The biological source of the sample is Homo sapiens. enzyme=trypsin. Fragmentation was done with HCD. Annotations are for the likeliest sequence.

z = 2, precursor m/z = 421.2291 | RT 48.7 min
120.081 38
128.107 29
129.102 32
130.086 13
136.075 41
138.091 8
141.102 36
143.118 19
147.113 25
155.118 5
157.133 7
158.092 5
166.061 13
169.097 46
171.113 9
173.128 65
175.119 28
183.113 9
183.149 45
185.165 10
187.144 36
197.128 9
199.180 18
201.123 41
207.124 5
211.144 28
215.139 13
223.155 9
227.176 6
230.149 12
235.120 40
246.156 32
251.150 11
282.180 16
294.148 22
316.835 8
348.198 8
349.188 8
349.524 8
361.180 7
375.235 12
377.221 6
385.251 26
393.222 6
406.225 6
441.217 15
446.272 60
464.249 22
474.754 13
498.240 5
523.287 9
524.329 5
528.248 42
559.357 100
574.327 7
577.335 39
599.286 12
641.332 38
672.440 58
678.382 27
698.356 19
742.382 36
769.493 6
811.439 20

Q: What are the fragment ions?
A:
y1 +K: 147.113
y2 +M[Oxidation]: 294.148
y3 +F: 441.217
y4 +S: 528.248
y5 +I: 641.332
y6 +T: 742.382
b2 +VT: 201.123
y1-H2O: 129.102
y1-NH3: 130.086
y2-CH4SO: 230.149
y3-CH4SO: 377.221
y4-CH4SO: 464.249
y5-CH4SO: 577.335
y6-CH4SO: 678.382
b2-H2O: 183.113
a2: 173.128
imm F: 120.081

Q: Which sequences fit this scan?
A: {"VTISFM[Oxidation]K": "99%"}
Looks chimeric with: APIIAVTR [z=2] - b2 169.097, y1 175.119, b3 282.180, y3 375.235, y4 446.272, y5 559.357, y6 672.440, y7 769.493